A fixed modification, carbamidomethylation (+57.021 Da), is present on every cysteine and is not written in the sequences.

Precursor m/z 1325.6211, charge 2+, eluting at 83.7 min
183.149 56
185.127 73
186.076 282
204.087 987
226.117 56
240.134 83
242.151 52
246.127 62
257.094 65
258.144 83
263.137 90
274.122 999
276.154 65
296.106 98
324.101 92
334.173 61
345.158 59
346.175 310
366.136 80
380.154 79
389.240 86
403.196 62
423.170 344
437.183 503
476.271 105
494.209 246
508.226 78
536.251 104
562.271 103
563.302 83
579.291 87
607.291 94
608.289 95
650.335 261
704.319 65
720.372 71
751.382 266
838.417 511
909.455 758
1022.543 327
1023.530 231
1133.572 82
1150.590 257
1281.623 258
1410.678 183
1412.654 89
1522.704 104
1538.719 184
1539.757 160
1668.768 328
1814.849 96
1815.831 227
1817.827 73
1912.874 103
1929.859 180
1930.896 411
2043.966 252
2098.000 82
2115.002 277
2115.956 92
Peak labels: 185.127 is internal AL, 242.151 is internal QI, 246.127 is a2, 258.144 is y2-H2O, 263.137 is internal YV, 274.122 is b2, 276.154 is y2, 296.106 is internal CY-CO, 324.101 is internal CY, 334.173 is internal YVA, 389.240 is y3, 423.170 is internal CYV, 437.183 is b3, 476.271 is y4, 494.209 is internal CYVA, 536.251 is b4, 563.302 is y5, 607.291 is b5, 650.335 is y6, 720.372 is b6, 751.382 is y7, 838.417 is y8, 909.455 is y9, 1022.543 is y10, 1133.572 is y11-NH3, 1150.590 is y11, 1281.623 is y12, 1410.678 is y13, 1522.704 is y14-NH3, 1668.768 is y15, 1815.831 is y16, 1912.874 is y17-H2O, 1930.896 is y17, 2043.966 is y18, 2115.002 is y19
Match: LCYVALDFEQ(deam)EMQIASTSSSLEK (confidence 70%); alternatively LCYVALDFEQEMQIASTSSSLEK at M+1 (confidence 20%)
The 1 Da shift has two readings: isotope or deamidation.
From protein: Actin (DPMN_090958, A0A9D4QYS5)
Location: 217-239
Taxon: Dreissena polymorpha
Measured neutral mass: 2649.228 Da

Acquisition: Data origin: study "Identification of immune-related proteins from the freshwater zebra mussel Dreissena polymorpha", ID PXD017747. Species: Dreissena polymorpha. The protein sample was treated with trypsin for digestion. The mass spectrometer used for acquisition was Q Exactive HF.